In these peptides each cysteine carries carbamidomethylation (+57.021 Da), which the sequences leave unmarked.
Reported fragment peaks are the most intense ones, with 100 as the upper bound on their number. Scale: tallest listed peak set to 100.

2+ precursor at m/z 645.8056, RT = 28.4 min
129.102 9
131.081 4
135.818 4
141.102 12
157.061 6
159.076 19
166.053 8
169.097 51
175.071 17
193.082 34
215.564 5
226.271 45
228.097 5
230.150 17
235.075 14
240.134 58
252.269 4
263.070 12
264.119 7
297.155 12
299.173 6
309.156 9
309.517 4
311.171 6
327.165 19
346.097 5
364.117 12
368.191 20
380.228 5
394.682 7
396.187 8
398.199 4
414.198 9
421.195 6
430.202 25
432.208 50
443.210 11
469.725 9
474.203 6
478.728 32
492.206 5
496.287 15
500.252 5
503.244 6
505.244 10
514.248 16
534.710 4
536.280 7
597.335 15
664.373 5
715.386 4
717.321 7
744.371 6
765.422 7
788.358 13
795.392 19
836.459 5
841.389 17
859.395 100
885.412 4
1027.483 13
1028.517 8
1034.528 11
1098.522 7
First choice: N(deam)M(ox)TKPGAAAPAASS (99%)
Mods: deamidation on N1 and oxidation on M2; Cleavages seen: 9 of 13; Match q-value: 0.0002; Protein match: glutamate--tRNA ligase (CHLRE_11g467547v5, A8JF35); Location: 750-763; Species: Chlamydomonas reinhardtii; Observed mass: 1289.597 Da; Order not shown by the fragments: N1-M2, P5-A7
Ion assignments: [(193.082, "y2"), (264.119, "y3"), (432.208, "y5"), (503.244, "y6"), (263.070, "b2"), (364.117, "b3"), (492.206, "b4"), (717.321, "b7"), (788.358, "b8"), (394.682, "b8²⁺"), (859.395, "b9"), (430.202, "b9²⁺"), (478.728, "b10²⁺"), (1027.483, "b11"), (514.248, "b11²⁺"), (1098.522, "b12"), (175.071, "y2-H2O"), (414.198, "y5-H2O"), (474.203, "b4-H2O"), (795.392, "b9-CH4SO"), (841.389, "b9-H2O"), (421.195, "b9-H2O²⁺"), (469.725, "b10-H2O²⁺"), (505.244, "b11-H2O²⁺"), (1034.528, "b12-CH4SO"), (235.075, "a2"), (131.081, "AS-CO internal"), (141.102, "AP-CO internal"), (159.076, "AS internal"), (169.097, "AP internal"), (230.150, "TK internal"), (240.134, "AAP internal"), (297.155, "PGAA internal"), (311.171, "AAAP internal"), (327.165, "PAAS internal"), (368.191, "PGAAA internal")]

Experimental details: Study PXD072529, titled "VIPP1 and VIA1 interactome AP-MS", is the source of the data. Species listed for the study: Synechocystis sp. PCC 6803 and Chlamydomonas reinhardtii. Protease for the digest: trypsin. Fragmented using HCD.